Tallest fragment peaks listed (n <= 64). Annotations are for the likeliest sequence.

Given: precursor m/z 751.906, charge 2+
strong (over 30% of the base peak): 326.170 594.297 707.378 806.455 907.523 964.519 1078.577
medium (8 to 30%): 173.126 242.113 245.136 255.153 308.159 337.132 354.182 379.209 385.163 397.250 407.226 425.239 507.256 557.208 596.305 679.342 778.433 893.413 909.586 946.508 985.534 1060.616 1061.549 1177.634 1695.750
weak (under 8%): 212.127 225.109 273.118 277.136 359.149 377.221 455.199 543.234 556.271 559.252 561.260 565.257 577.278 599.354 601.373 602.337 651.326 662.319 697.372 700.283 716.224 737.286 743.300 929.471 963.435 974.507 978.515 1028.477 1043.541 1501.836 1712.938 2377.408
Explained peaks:
ion	m/z
y5	507.256
y6 +S	594.297
y7 +L	707.378
y7²⁺	354.182
y8 +V	806.455
y9 +T	907.523
y10 +G	964.519
y11 +N	1078.577
y12 +V	1177.634
b3 +(pyro)-QIT	326.170
b4 +V	425.239
b6 +NG	596.305
b7 +T	697.372
y6-NH3	577.278
y10-H2O	946.508
y11-NH3	1061.549
b3-H2O	308.159
b4-H2O	407.226
b7-H2O	679.342
b8-H2O	778.433
b10-H2O	978.515
a4	397.250
internal NGT	273.118
Best match: (pyro)-QITVNGTVLSSSGTR (99%)
Modified residues: cyclisation to pyroglutamate on the N-terminus
Monoisotopic mass: 1501.7736 Da
Matched intensity: 66%
Backbone bonds with an ion: 8 of 14
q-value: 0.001
Source protein: Galectin-9 (LGALS9, O00182)
Taxon: Homo sapiens

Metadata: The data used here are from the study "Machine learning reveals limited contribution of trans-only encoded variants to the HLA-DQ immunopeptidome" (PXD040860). The sample was sourced from Homo sapiens. Recorded for this sample: run type: fraction series; strain: IHW09075; material: HLA-homozygous B lymphoblastoid cells; medium: RPMI with 15% fetal bovine serum and sodium pyruvate; extract: HLA-DQ-bound peptides (SPVL3 antibody affinity eluate); fraction: RP-HPLC fraction 20. No enzymatic digestion preceded the measurement of these peptides. MS instrument: TripleTOF 5600.